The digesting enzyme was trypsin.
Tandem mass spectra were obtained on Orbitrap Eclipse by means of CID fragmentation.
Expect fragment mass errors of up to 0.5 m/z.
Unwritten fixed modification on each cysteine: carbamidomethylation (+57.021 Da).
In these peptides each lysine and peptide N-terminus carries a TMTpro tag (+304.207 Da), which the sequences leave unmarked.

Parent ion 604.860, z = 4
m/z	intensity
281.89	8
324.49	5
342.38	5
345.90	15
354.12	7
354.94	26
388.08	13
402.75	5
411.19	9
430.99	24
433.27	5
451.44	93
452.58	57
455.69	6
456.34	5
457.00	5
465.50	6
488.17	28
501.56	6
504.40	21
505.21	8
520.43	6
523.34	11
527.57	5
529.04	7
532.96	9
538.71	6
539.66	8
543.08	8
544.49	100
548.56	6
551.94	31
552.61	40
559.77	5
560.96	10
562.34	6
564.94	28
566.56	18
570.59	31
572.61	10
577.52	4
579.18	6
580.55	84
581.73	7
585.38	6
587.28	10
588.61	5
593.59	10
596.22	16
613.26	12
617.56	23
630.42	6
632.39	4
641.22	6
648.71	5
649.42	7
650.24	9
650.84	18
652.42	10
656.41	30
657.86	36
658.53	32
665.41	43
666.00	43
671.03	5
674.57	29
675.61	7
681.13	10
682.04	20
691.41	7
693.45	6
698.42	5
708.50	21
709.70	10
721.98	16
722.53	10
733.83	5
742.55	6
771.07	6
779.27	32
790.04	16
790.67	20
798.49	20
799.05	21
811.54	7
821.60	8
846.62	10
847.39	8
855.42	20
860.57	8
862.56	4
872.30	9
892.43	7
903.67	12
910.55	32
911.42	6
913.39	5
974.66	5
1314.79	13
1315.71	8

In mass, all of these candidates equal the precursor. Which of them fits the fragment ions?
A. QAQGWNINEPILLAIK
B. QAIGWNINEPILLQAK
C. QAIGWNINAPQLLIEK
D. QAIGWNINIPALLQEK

Answer: D
Tally of matched b and y ions: 10 for A, 12 for B, 14 for C and 18 for D.

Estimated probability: 0.99
Marked peaks:
544.49: b7++
451.44: y1+
580.55: y2+
665.41: y9++
657.86: b9++
779.27: y11++
551.94: y7++
674.57: b4+
354.94: y3++
430.99: b5++
617.56: b3+
504.40: b2+
708.50: y3+
855.42: b13++
798.49: b12++
721.98: y10++
1314.79: b9+
709.70: y3+ isotope
872.30: y12++
505.21: b2+ isotope
821.60: y4+
1315.71: b9+ isotope
860.57: b5+
581.73: y2+ isotope
675.61: b4+ isotope
974.66: b6+